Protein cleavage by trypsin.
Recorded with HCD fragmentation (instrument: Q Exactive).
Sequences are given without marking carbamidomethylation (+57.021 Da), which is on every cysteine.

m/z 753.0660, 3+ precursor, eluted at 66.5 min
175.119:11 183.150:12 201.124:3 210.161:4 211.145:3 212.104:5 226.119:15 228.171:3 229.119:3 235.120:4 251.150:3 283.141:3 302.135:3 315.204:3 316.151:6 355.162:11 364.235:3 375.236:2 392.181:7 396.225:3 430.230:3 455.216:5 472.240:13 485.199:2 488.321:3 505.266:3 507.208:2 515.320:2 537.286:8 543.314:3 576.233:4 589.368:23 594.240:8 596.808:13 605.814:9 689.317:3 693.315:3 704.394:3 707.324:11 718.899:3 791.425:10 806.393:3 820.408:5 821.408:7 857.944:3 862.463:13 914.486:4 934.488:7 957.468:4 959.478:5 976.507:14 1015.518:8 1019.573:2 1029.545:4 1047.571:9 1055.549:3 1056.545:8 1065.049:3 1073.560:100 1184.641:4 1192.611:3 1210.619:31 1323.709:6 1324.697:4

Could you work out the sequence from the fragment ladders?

The precursor ion at m/z 753.0660 carries charge 3+, so its neutral mass is 2256.176 Da.

y series, reading in from the C-terminus, initial value water plus a proton (19.018):
y1 175.119: +156.101 = R
y3 375.236: +200.117 = maybe L/I + S, or T + V; order not shown
y4 488.321: +113.085 = L/I
y5 589.368: +101.047 = T
y6 704.394: +115.026 = D
y7 791.425: +87.031 = S
y8 862.463: +71.038 = A
y9 976.507: +114.044 = N
y10 1073.560: +97.053 = P
y11 1210.619: +137.059 = H
y12 1323.709: +113.090 = L/I
MH+ minus the last y ion: 933.47 = an unresolved gap

The b-ion series, read from the N-terminus, with a start of 1.007 (one proton):
b2 228.171: +227.164 = maybe K + V; order not shown
b3 315.204: +87.033 = S
b4 430.230: +115.026 = D
b5 543.314: +113.084 = L/I
b7 821.408: +278.094 = maybe D + Y, or F + M, or M + M(+15.99); order not shown
b8 934.488: +113.080 = L/I
b9 1047.571: +113.083 = L/I
b10 1184.641: +137.070 = H

That gives {227.164}SDL{278.094}LLHPNASDTL{200.117}R; these steps do not settle the rest. Mass does not tell L from I, so L stands for either.

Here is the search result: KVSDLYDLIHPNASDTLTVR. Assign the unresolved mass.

The gap of 227.164 is KV, calculated 227.163.
The gap of 278.094 is YD, calculated 278.090.
The gap of 200.117 is TV, calculated 200.116.
Whole peptide: calculated 2256.175 Da, measured 2256.176.

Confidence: confident, 99%
Interpreted peaks: 175.12 (y1) | 201.12 (internal-TV) | 210.16 (b2-H2O) | 211.15 (b2-NH3) | 212.10 (internal-PN) | 228.17 (b2) | 229.12 (internal-DL) | 235.12 (internal-HP) | 251.15 (internal-IH) | 283.14 (internal-PNA) | 302.14 (internal-VSD) | 315.20 (b3) | 316.15 (internal-SDL) | 364.24 (internal-LIH) | 375.24 (y3) | 392.18 (internal-DLY) | 430.23 (b4) | 485.20 (internal-PNASD) | 488.32 (y4) | 505.27 (internal-LYDL) | 507.21 (internal-DLYD) | 515.32 (a5) | 537.29 (y10++) | 543.31 (b5) | 589.37 (y5) | 596.81 (y11-H2O++) | 605.81 (y11++) | 704.39 (y6) | 718.90 (y13++) | 791.43 (y7) | 821.41 (b7) | 857.94 (y15++) | 862.46 (y8) | 914.49 (y16++) | 934.49 (b8) | 959.48 (y9-NH3) | 976.51 (y9) | 1015.52 (y18++) | 1019.57 (a9) | 1047.57 (b9) | 1055.55 (y10-H2O) | 1065.05 (y19++) | 1073.56 (y10) | 1184.64 (b10) | 1192.61 (y11-H2O) | 1210.62 (y11) | 1323.71 (y12)